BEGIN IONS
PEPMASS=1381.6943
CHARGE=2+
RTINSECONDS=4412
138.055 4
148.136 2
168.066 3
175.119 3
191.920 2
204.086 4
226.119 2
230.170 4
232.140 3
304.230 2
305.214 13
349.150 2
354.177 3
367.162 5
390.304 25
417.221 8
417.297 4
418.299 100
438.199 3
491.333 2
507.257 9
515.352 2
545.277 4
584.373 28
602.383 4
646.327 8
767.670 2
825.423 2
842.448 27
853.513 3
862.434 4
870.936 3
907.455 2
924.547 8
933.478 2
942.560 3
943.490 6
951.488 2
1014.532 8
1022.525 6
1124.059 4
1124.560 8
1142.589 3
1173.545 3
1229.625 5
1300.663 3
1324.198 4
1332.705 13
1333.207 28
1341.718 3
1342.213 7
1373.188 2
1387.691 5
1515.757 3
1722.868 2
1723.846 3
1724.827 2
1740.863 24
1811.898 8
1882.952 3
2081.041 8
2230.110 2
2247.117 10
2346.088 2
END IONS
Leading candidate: (tmtpro)-LPS(ph)PTAAPQQSASQATPVTQGQGR (confident, 99%)
Elemental formula: C107[13C]7H190N33[15N]2O42P; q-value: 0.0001; Protein's organism: Mus musculus; Observed mass: 2761.374 Da
Fragment matches: y1 175.119; PQ internal 226.119; y2 232.140; tag ion 305.214; PQQ internal 354.177; a1 390.304; y4 417.221; b1 418.299; b2 515.352; y5 545.277; b3-H3PO4 584.373; y6 646.327; y8-NH3 825.423; y8 842.448; b6-H3PO4 853.513; b5-H2O 862.434; y17++ 870.936; b7-H3PO4 924.547; b6-H2O 933.478; y9 943.490; b6 951.488; y10 1014.532; b7 1022.525; y23-H3PO4++ 1124.059; y23-H3PO4++ M+1 1124.560; y11 1142.589; y12 1229.625; y13 1300.663; parent-H3PO4++ 1332.705; parent-H3PO4++ M+1 1333.207; parent-NH3++ 1373.188; y14 1387.691; y15 1515.757; y17-NH3 1723.846; y17 1740.863; y18 1811.898; y19 1882.952; y21 2081.041; y23-H3PO4 2247.117

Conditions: The sample under study is from Mus musculus. Recorded for this sample: material: whole brain; time: postnatal day 21; extract: phosphopeptide immunoaffinity enrichment. The protease here was trypsin. Fragmentation by HCD; spectra measured on Orbitrap Fusion.